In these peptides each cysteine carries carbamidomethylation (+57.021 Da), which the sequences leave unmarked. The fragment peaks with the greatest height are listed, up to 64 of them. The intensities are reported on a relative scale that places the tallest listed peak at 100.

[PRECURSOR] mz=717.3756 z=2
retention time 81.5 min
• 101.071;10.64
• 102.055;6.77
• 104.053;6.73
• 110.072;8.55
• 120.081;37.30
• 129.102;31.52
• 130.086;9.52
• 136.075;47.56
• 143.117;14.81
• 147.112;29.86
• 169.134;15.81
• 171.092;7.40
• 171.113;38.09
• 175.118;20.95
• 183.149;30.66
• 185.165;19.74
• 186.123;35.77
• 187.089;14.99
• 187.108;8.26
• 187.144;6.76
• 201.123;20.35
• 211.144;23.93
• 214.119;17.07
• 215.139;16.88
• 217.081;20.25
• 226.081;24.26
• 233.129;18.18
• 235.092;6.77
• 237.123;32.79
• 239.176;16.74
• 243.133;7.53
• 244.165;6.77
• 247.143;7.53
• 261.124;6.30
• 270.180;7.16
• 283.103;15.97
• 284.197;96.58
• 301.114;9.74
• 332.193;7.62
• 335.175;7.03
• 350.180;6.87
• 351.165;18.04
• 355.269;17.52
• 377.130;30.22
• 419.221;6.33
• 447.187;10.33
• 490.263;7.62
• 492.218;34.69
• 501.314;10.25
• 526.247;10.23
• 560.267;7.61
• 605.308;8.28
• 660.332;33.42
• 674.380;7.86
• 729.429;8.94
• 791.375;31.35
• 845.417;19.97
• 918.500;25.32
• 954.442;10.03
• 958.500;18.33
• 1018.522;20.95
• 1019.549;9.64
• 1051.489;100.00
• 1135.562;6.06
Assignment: LGLVPYGEICGQK (0.99)
PTMs: only the fixed ones
Chemical formula: C64H104N16O19S
Precursor mass error: -1.2 ppm
Intensity explained: 42%
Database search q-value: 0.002
Precursor neutral mass: 1432.737 Da
Stretches of unproven order: L1-G2, G7-E8, G11-Q12
Explained peaks:
• 101.071;10.64 = imm Q
• 102.055;6.77 = imm E
• 104.053;6.73 = none
• 110.072;8.55 = none
• 120.081;37.30 = none
• 129.102;31.52 = y1-H2O
• 130.086;9.52 = y1-NH3
• 136.075;47.56 = imm Y
• 143.117;14.81 = a2
• 147.112;29.86 = y1
• 169.134;15.81 = none
• 171.092;7.40 = none
• 171.113;38.09 = b2
• 175.118;20.95 = none
• 183.149;30.66 = none
• 185.165;19.74 = none
• 186.123;35.77 = none
• 187.089;14.99 = none
• 187.108;8.26 = none
• 187.144;6.76 = none
• 201.123;20.35 = none
• 211.144;23.93 = none
• 214.119;17.07 = none
• 215.139;16.88 = none
• 217.081;20.25 = none
• 226.081;24.26 = none
• 233.129;18.18 = none
• 235.092;6.77 = none
• 237.123;32.79 = none
• 239.176;16.74 = none
• 243.133;7.53 = none
• 244.165;6.77 = none
• 247.143;7.53 = none
• 261.124;6.30 = none
• 270.180;7.16 = int(GLV)
• 283.103;15.97 = none
• 284.197;96.58 = b3
• 301.114;9.74 = none
• 332.193;7.62 = y3
• 335.175;7.03 = none
• 350.180;6.87 = none
• 351.165;18.04 = none
• 355.269;17.52 = none
• 377.130;30.22 = none
• 419.221;6.33 = none
• 447.187;10.33 = int(PYGE)
• 490.263;7.62 = none
• 492.218;34.69 = y4
• 501.314;10.25 = none
• 526.247;10.23 = y9++
• 560.267;7.61 = int(PYGEI)
• 605.308;8.28 = y5
• 660.332;33.42 = none
• 674.380;7.86 = none
• 729.429;8.94 = none
• 791.375;31.35 = y7
• 845.417;19.97 = none
• 918.500;25.32 = none
• 954.442;10.03 = y8
• 958.500;18.33 = none
• 1018.522;20.95 = none
• 1019.549;9.64 = none
• 1051.489;100.00 = y9
• 1135.562;6.06 = none

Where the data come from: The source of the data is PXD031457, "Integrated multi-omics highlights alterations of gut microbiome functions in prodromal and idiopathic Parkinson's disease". Sample details: organism: human gut metagenome; material: feces. The protease here was trypsin. MS used: Q Exactive HF.